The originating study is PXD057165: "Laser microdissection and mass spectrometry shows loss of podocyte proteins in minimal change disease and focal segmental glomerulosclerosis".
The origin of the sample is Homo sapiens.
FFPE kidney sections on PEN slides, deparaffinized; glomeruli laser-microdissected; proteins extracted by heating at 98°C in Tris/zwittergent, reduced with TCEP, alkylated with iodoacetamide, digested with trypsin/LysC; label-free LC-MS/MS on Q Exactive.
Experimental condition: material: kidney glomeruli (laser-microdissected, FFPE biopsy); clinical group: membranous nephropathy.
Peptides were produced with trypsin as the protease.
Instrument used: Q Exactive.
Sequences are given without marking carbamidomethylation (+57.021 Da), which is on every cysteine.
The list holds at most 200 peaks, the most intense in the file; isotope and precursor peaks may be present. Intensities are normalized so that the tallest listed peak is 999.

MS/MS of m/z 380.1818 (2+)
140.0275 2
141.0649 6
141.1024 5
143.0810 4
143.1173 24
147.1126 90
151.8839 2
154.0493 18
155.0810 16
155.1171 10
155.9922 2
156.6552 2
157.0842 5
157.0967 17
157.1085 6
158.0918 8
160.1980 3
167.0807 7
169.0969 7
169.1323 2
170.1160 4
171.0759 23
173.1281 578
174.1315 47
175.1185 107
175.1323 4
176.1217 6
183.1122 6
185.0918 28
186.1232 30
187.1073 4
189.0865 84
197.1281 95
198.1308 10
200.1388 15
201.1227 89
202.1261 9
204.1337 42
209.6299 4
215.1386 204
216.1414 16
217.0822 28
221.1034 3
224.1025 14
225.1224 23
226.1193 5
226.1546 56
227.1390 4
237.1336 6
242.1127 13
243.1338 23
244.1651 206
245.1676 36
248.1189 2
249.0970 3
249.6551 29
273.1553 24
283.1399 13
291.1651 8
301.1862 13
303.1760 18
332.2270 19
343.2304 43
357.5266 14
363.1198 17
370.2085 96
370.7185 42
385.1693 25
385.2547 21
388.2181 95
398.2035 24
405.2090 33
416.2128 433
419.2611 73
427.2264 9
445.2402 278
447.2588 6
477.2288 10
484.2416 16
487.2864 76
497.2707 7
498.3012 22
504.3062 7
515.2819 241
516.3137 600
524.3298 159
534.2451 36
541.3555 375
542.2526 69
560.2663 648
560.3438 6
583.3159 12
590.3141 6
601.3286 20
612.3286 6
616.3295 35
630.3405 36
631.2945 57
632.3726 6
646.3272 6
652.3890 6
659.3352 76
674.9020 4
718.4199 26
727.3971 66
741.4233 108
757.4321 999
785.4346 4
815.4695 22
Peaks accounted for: {"175.1185": "y1", "477.2288": "y4", "534.2451": "y5", "631.2945": "y6", "226.1193": "b3", "283.1399": "b4", "157.1085": "y1-18", "158.0918": "y1-17", "176.1217": "y1 13C"}
Top hit: GAPGAACR [good, 90%]
Formula: C29H50N12O10S
Mass error: -0.4 ppm
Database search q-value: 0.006
Observed mass: 758.349 Da
Order taken from the database: G1-A2, A5-C7